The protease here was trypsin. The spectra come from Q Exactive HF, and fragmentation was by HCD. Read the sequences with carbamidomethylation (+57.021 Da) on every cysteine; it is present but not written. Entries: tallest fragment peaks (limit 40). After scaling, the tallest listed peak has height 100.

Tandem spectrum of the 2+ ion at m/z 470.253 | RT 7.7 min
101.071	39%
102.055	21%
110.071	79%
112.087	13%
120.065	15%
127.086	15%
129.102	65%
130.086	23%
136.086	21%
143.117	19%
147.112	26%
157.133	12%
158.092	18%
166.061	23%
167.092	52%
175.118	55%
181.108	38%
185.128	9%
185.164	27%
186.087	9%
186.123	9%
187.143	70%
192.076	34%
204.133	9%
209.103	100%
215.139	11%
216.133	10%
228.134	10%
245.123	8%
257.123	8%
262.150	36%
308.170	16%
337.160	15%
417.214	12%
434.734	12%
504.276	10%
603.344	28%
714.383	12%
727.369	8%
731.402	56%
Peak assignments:
175.118	y1 +R
262.150	y2 +S
504.276	y4 +LE
603.344	y5 +V
731.402	y6 +Q
434.734	y7++ +H
209.103	b2 +AH
337.160	b3 +Q
158.092	y1-NH3
245.123	y2-NH3
181.108	a2
228.134	int(QV)
101.071	immonium Q
102.055	immonium E
110.071	immonium H
112.087	immonium R-NH3
Possible sequences:
  AHQVLESR | 99%
Modifications: none
Formula: C39H66N14O13
Calculated mass: 938.4934 Da
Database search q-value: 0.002
Order not shown by the fragments: L5-E6